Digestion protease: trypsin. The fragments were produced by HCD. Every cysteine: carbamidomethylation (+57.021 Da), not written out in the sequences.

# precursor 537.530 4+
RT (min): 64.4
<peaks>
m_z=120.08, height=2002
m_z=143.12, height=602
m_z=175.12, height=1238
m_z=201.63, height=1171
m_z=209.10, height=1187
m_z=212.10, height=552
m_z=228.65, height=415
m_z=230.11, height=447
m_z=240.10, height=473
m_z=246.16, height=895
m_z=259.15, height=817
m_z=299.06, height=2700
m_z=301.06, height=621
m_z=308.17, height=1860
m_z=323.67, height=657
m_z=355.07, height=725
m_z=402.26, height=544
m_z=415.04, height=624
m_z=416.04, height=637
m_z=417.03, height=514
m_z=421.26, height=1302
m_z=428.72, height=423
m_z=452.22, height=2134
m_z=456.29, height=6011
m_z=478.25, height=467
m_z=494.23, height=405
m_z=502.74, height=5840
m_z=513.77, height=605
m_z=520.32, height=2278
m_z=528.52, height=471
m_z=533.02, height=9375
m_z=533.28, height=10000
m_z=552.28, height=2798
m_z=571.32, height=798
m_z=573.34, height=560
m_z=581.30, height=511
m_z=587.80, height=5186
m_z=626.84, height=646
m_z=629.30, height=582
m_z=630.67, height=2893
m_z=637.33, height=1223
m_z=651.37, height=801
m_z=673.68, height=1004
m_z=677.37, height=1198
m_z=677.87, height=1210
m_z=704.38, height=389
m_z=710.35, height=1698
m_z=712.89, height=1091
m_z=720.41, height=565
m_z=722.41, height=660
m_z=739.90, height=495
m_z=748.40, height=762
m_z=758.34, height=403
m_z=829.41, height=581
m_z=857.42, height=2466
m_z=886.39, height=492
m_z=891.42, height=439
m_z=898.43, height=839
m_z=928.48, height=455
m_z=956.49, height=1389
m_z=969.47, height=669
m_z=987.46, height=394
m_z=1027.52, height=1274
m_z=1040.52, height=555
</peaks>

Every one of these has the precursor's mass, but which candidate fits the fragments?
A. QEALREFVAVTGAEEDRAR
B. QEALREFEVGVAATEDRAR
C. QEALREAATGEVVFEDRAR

Answer A: QEALREFVAVTGAEEDRAR. Number of matched b and y ions: 13 for A, 9 for B and 9 for C.

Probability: 99%
Fragment assignments:
120.08  imm(F)
175.12  y1
201.63  y3^2
230.11  a2
240.10  b2-H2O
246.16  y2
259.15  y4^2
323.67  y5^2
402.26  y3
428.72  b7-H2O^2
452.22  y8^2
478.25  b8-H2O^2
494.23  y9-NH3^2
502.74  y9^2
513.77  b9-H2O^2
533.02  p-H2O^4
533.28  p-NH3^4
552.28  y10^2
581.30  b5-NH3
587.80  y11^2
629.30  y5-NH3
630.67  y17^3
637.33  y12^2
673.68  y18^3
677.87  b13-H2O^2
710.35  b6-NH3
758.34  y6-NH3
857.42  b7-NH3
956.49  b8-NH3
1027.52  b9-NH3